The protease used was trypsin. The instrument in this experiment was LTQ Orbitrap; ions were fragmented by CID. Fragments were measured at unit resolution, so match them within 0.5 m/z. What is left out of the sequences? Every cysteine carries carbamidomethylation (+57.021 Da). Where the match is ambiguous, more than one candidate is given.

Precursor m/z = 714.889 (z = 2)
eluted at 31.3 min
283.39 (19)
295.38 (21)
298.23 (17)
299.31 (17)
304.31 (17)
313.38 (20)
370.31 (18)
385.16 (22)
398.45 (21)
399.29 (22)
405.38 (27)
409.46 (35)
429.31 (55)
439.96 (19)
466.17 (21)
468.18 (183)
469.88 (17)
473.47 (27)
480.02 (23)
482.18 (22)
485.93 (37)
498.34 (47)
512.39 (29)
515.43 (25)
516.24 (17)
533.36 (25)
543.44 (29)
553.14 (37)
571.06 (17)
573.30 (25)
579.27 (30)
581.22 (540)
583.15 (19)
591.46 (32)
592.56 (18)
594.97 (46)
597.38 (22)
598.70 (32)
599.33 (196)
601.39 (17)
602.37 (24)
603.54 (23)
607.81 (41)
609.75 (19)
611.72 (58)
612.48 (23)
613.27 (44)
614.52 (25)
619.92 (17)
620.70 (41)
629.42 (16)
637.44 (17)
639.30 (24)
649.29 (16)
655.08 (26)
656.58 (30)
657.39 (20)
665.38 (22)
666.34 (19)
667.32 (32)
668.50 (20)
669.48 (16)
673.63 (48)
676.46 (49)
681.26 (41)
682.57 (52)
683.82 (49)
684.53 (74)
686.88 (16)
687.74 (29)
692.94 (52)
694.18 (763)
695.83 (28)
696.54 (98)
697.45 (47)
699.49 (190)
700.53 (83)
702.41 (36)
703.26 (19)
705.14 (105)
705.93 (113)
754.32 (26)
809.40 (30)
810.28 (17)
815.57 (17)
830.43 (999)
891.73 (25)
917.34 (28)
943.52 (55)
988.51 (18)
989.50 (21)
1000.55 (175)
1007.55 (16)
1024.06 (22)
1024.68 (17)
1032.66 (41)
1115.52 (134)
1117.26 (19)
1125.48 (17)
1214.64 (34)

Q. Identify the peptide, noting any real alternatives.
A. ITVDGIIPSQTER
Confidence in the match: 99%

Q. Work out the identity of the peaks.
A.
- 429.31: b4
- 468.18: b5-H2O
- 533.36: y4
- 581.22: b6-H2O
- 599.33: b6
- 602.37: y5-H2O
- 705.93: p-H2O^2+
- 809.40: b8
- 810.28: b8 iso1
- 830.43: y7
- 943.52: y8
- 1000.55: y9
- 1115.52: y10
- 1214.64: y11

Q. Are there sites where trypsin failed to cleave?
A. No, none.

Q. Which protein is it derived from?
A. Putative nitroreductase TM1586 domain-containing protein (FXB42_02445, A0A5D0WWD1, Acetobacterium wieringae), residues 114 to 126; the same sequence is also encoded elsewhere (other genes: 1).

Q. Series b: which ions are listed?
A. b4, b6 and b8.

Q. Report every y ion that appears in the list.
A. y4, y7, y8, y9, y10 and y11.